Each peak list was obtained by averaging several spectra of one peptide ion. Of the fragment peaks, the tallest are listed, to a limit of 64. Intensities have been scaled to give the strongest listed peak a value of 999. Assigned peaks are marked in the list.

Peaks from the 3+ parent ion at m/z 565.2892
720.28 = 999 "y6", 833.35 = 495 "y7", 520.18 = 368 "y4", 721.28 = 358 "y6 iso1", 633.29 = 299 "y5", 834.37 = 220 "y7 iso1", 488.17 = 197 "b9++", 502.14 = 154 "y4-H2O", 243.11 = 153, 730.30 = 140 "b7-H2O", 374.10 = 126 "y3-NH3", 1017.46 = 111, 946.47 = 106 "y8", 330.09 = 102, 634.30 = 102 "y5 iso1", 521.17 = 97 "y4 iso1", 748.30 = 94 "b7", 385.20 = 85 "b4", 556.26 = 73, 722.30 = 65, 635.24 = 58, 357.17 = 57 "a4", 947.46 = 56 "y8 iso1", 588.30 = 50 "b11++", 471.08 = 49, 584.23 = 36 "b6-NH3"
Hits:
#1 AAEIESFLLSIEDEK | strong
Elemental formula: C75H120N16O28
Theoretical neutral mass: 1692.8458 Da

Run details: Sample source (organism): Zea mays. The peptide ions were fragmented by HCD. Fragment m/z values are accurate only to about 0.5.